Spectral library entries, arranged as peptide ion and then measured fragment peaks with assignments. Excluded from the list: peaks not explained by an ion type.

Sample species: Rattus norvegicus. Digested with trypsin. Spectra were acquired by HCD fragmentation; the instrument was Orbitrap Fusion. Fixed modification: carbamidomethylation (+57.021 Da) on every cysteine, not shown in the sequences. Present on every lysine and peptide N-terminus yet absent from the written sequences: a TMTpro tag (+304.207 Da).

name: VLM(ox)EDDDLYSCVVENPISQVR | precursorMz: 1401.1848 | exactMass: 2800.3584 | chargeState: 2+
mz,height,ion
175.12,19,y1
257.16,3,y2-NH3
274.19,3,y2
305.21,28,intact tag
325.19,4,internal NPI
376.29,69,a1
402.25,3,y3
404.28,100,b1
426.23,5,internal PISQ
472.25,4,y4-NH3
489.28,12,y4
489.37,8,a2
517.37,34,b2
525.30,5,internal PISQV
600.40,9,b3-CH4SO
664.40,6,b3
682.39,6,y6-NH3
699.41,34,y6
729.45,6,b4-CH4SO
796.43,4,y7-NH3
813.46,25,y7
844.47,8,b5-CH4SO
942.50,13,y8
959.50,8,b6-CH4SO
1041.57,12,y9
1074.53,19,b7-CH4SO
1138.52,9,b7
1187.61,5,b8-CH4SO
1251.60,4,b8
1300.67,6,y11
1301.67,7,y11 iso1
1350.68,4,b9-CH4SO
1369.69,44,y12-H2O
1387.70,12,y12
1414.67,4,b9
1550.75,5,y13
1551.77,5,y13 iso1
1663.84,11,y14
1778.87,5,y15
$$$$
Conf.: 0.99

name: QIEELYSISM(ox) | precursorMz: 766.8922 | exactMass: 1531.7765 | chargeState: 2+
mz,height,ion
136.08,30,immonium Y
166.05,52,y1
173.13,9,internal SI-CO
189.09,39,y2-CH4SO
201.12,9,internal SI
233.09,5,internal YS-H2O
235.07,13,y2-H2O
241.08,4,internal EE-H2O
243.13,4,internal IE
251.10,7,internal YS
253.09,100,y2
259.09,9,internal EE
305.21,15,intact tag
405.28,5,a1
433.27,47,b1
518.36,5,a2
546.36,28,b2
647.41,4,a3
675.40,28,b3
776.45,7,a4
804.44,82,b4
889.53,4,a5
917.53,29,b5
1080.59,5,b6
1149.61,11,b7-H2O
$$$$
Conf.: 0.99

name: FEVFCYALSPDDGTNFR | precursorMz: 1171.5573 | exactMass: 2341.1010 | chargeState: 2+
mz,height,ion
120.08,4,immonium F
136.08,2,immonium Y
158.09,3,y1-NH3
175.12,11,y1
234.12,3,internal NF-CO
262.12,2,internal NF
305.16,6,y2-NH3
305.21,12,intact tag
322.19,5,y2
328.11,2,internal PDD
395.14,4,internal CYA
419.20,6,y3-NH3
424.29,14,a1
436.23,4,y3
452.28,24,b1
553.33,10,a2
576.29,3,y5-H2O
577.27,3,y5-NH3
581.33,44,b2
594.30,100,y5
600.23,2,internal PDDGTN
652.40,7,a3
680.39,27,b3
692.30,3,y6-NH3
709.33,39,y6
799.47,4,a4
824.35,3,y7
827.46,14,b4
904.38,3,y8-NH3
921.41,14,y8
959.50,6,a5
987.49,9,b5
991.41,3,y9-NH3
1008.44,12,y9
1121.52,6,y10
1122.56,3,a6
1150.56,5,b6
1192.56,8,y11
1221.59,11,b7
1334.68,3,b8
1355.62,6,y12
1421.71,2,b9
1515.65,5,y13
1662.72,5,y14
1761.80,2,y15
1890.84,2,y16
$$$$
Conf.: 0.99

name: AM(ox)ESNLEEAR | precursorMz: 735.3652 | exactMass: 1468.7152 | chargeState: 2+
mz,height,ion
158.09,5,y1-NH3
175.12,16,y1
229.13,4,y2-NH3
246.16,27,y2
305.21,4,intact tag
348.26,6,a1
375.20,11,y3
376.25,12,b1
459.29,3,b2-CH4SO
523.29,2,b2
588.33,4,b3-CH4SO
617.33,2,y5
624.34,2,a3
652.33,2,b3
675.36,2,b4-CH4SO
703.37,100,precursor-CH4SO++
714.34,2,y6-NH3
731.37,4,y6
789.41,6,b5-CH4SO
818.40,11,y7
853.40,3,b5
902.49,3,b6-CH4SO
929.43,2,y8-H2O
947.44,5,y8
1030.48,5,y9-CH4SO
1031.53,4,b7-CH4SO
1160.57,3,b8-CH4SO
1277.59,2,b9-H2O
$$$$
Conf.: 0.99